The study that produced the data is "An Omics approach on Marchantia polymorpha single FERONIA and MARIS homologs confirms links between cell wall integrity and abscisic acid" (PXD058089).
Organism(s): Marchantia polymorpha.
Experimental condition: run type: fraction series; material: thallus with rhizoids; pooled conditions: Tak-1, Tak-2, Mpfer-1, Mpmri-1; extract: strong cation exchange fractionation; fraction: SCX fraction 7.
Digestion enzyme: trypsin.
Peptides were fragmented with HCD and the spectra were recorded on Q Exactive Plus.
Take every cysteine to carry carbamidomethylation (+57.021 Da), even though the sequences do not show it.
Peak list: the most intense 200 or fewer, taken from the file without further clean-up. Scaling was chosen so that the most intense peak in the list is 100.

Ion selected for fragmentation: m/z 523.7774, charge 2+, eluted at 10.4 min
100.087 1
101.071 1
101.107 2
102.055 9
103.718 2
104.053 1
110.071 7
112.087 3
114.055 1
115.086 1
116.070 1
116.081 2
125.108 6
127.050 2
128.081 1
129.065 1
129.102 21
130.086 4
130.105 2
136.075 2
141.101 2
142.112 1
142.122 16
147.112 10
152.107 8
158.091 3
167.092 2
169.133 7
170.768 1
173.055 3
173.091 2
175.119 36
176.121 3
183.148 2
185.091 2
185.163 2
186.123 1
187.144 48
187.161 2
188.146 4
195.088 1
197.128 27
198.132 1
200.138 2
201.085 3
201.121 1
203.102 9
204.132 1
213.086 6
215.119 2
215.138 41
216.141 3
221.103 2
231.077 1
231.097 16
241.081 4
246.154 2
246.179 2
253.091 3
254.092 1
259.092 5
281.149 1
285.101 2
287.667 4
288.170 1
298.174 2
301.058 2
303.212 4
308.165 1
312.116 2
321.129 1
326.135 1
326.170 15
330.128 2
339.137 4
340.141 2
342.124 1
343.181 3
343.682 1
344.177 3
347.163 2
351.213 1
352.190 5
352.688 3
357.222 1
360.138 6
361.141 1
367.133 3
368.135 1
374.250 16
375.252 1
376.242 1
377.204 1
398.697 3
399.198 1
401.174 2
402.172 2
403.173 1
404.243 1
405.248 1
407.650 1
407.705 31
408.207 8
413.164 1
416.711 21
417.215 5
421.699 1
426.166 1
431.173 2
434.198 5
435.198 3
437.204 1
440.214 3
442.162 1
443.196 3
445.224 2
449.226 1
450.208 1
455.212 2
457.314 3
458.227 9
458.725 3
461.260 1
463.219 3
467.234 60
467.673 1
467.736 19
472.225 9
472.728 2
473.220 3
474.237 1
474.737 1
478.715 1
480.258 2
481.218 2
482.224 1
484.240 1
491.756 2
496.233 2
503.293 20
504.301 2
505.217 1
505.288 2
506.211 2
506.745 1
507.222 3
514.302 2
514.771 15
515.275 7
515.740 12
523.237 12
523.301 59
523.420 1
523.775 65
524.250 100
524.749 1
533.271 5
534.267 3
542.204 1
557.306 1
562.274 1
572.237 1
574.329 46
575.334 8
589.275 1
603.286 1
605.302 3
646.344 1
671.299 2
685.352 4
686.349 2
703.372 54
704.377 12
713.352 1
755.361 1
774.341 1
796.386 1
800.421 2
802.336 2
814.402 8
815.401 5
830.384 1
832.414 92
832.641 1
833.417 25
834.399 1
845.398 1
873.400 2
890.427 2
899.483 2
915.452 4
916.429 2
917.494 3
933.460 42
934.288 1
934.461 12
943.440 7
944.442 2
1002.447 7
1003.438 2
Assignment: LTEEAEAKR, 0.99
Molecular formula: C43H75N13O17
Calculated mass: 1045.5404 Da
Mass error: -0.1 ppm
Share of listed intensity explained: 64%
Bond coverage: 8 of 8
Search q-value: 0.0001
Neutral mass: 1045.540 Da
Ion assignments: imm(K) 101.107, imm(E) 102.055, imm(R-NH3) 112.087, y1-NH3 158.091, int EA-CO 173.091, y1 175.119, y1 M+1 176.121, a2 187.144, a2 M+1 188.146, b2-H2O 197.128, b2-H2O M+1 198.132, int AK 200.138, int EA 201.085, int TE-CO 203.102, int TE-H2O 213.086, b2 215.138, b2 M+1 216.141, int TE 231.097, int EE-H2O 241.081, int EE 259.092, y5^2 287.667, y5^2 M+1 288.170, y2 303.212, int EEA-H2O 312.116, b3-H2O 326.170, int EEA 330.128, y6-H2O^2 343.181, y6-H2O^2 M+1 343.682, b3 344.177, y6^2 352.190, y6^2 M+1 352.688, y3-NH3 357.222, int TEE 360.138, int TEE M+1 361.141, y3 374.250, y3 M+1 375.252, y7-H2O^2 407.705, y7-H2O^2 M+1 408.207, y7^2 416.711, y7^2 M+1 417.215, int TEEA 431.173, b4-H2O 455.212, y8-H2O^2 458.227, y8-H2O^2 M+1 458.725, y8^2 467.234, y8^2 M+1 467.736, b4 473.220, y4 503.293, p-H2O^2 514.771, p-H2O^2 M+1 515.275, p^2 523.775, y5-NH3 557.306, y5 574.329, y5 M+1 575.334, y6 703.372, y6 M+1 704.377, y7-H2O 814.402, y7-H2O M+1 815.401, y7 832.414, y7 M+1 833.417, y8-H2O 915.452, y8-NH3 916.429, y8 933.460, y8 M+1 934.461